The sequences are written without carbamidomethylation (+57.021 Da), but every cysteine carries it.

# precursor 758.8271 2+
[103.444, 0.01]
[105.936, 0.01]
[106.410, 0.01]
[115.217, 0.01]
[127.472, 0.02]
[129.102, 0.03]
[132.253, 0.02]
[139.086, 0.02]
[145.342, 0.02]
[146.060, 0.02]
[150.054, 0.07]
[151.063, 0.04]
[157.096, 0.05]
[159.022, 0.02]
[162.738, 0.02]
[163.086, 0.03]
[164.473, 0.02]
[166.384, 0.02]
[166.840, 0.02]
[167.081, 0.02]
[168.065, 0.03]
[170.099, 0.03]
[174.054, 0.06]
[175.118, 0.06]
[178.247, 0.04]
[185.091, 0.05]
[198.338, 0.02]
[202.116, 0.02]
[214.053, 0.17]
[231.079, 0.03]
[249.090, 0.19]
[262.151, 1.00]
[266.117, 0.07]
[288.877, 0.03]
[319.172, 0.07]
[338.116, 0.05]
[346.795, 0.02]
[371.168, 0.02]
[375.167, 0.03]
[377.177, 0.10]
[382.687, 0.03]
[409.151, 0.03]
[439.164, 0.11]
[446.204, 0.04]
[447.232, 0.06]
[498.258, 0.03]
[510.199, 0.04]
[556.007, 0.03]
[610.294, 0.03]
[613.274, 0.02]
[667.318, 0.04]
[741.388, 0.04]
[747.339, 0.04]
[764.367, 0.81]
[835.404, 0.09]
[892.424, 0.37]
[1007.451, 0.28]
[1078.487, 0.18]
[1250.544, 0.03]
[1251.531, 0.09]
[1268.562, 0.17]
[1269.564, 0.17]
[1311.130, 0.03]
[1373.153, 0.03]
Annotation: y1+ 175.118, y3+ 319.172, y4+ 447.232, y5+ 610.294, y6+ 667.318, y7+ 764.367, y7++ 382.687, y8+ 835.404, y9+ 892.424, y10+ 1007.451, y11+ 1078.487, y12+ 1268.562, b2+ 249.090, b3+ 439.164, b4+ 510.199, y7-NH3+ 747.339, y12-H2O+ 1250.544, y12-NH3+ 1251.531, b2-CH4SO+ 185.091, b2-H2O+ 231.079, b3-CH4SO+ 375.167, b4-CH4SO+ 446.204, int M[+15.9949]W[+3.9949] 338.116, int M[+15.9949]W[+3.9949]A 409.151, y12+ iso1 1269.564
Candidates, best first:
1) TM[+15.9949]W[+3.9949]ADGAPGYQSGR - 90%
PTMs: oxidation on M2 and oxidation to kynurenine on W3; Chemical formula: C63H93N19O23S; Monoisotopic mass: 1515.6412 Da; Mass error: -1.1 ppm; Cleavages seen: 11 of 13

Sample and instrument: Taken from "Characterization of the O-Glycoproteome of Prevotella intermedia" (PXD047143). Species of origin: Prevotella intermedia ATCC 25611 = DSM 20706. Sample conditions: strain: ATCC 25611. The digest was prepared with trypsin. The spectra were recorded on Orbitrap Fusion Lumos.